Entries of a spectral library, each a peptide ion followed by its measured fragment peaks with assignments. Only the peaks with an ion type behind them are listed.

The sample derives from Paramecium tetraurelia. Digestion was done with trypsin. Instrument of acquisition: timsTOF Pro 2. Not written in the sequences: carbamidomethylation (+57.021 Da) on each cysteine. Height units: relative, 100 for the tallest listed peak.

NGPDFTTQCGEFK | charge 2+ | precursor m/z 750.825
120.081 = 17 <F immonium>
213.086 = 31 <int(PD)>
252.096 = 17 <b3-NH3>
294.180 = 9 <y2>
367.126 = 13 <b4-NH3>
640.277 = 12 <y5>
768.333 = 20 <y6>
869.375 = 62 <y7>
970.425 = 100 <y8>
1117.490 = 18 <y9>
Probability correct: 0.99

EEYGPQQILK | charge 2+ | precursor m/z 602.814
84.045 = 15 <E-H2O immonium>
84.081 = 5 <K-NH3 immonium>
86.096 = 18 <L/I immonium>
101.071 = 5 <Q immonium>
102.055 = 11 <a1>
129.102 = 14 <y1-H2O>
130.085 = 11 <y1-NH3>
136.075 = 100 <Y immonium>
147.112 = 30 <y1>
221.092 = 3 <int(YG)>
226.117 = 16 <int(PQ)>
231.096 = 28 <a2>
241.080 = 19 <b2-H2O>
259.091 = 25 <b2>
260.194 = 16 <y2>
283.140 = 4 <int(GPQ)>
354.174 = 15 <int(PQQ)>
363.726 = 19 <y6²⁺>
373.276 = 5 <y3>
404.143 = 6 <b3-H2O>
467.258 = 4 <int(PQQI)>
473.771 = 6 <y8²⁺>
501.337 = 7 <y4>
629.390 = 6 <y5>
726.449 = 52 <y6>
783.467 = 82 <y7>
946.531 = 24 <y8>
Probability correct: 0.99

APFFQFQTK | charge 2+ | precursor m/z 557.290
84.045 = 3 <Q-NH3 immonium>
84.081 = 6 <K-NH3 immonium>
101.071 = 10 <Q immonium>
120.081 = 48 <F immonium>
129.102 = 12 <y1-H2O>
130.087 = 4 <y1-NH3>
141.102 = 50 <a2>
147.113 = 14 <y1>
169.097 = 41 <b2>
217.133 = 40 <int(PF-CO)>
230.149 = 2 <y2-H2O>
245.128 = 21 <int(PF)>
248.160 = 13 <y2>
276.134 = 15 <int(FQ)>
316.165 = 5 <b3>
358.207 = 3 <y3-H2O>
359.192 = 3 <y3-NH3>
376.219 = 9 <y3>
392.196 = 4 <int(PFF)>
423.204 = 10 <int(FFQ)>
463.231 = 3 <b4>
523.287 = 35 <y4>
633.336 = 7 <y5-H2O>
634.316 = 12 <y5-NH3>
651.344 = 25 <y5>
798.410 = 91 <y6>
945.479 = 100 <y7>
1042.532 = 39 <y8>
Probability correct: 0.99

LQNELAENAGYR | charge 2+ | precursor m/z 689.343
101.071 = 4 <Q immonium>
136.076 = 14 <Y immonium>
175.119 = 4 <y1>
214.157 = 2 <a2>
225.123 = 11 <b2-NH3>
226.081 = 4 <int(NE-H2O)>
242.149 = 21 <b2>
243.107 = 3 <int(QN)>
244.091 = 4 <int(NE)>
356.193 = 9 <b3>
357.178 = 4 <int(NEL)>
395.199 = 4 <y3>
468.209 = 3 <b4-NH3>
580.277 = 11 <y5>
709.324 = 21 <y6>
780.363 = 72 <y7>
893.445 = 34 <y8>
894.437 = 6 <b8-H2O>
1022.482 = 16 <y9>
1119.500 = 33 <y10-NH3>
1136.528 = 100 <y10>
Probability correct: 0.99

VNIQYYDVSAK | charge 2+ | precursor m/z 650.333
101.071 = 4 <Q immonium>
129.102 = 11 <y1-H2O>
130.086 = 11 <y1-NH3>
136.075 = 9 <Y immonium>
147.112 = 14 <y1>
186.123 = 9 <a2>
197.092 = 14 <b2-NH3>
200.140 = 15 <y2-H2O>
214.118 = 94 <b2>
218.149 = 5 <y2>
228.134 = 8 <int(NI)>
242.149 = 13 <int(IQ)>
305.181 = 24 <y3>
310.176 = 2 <b3-NH3>
327.202 = 15 <b3>
356.192 = 3 <int(NIQ)>
404.247 = 18 <y4>
519.273 = 14 <y5>
682.341 = 31 <y6>
845.400 = 100 <y7>
955.448 = 5 <y8-H2O>
956.429 = 51 <y8-NH3>
973.461 = 47 <y8>
1086.548 = 28 <y9>
Probability correct: 0.99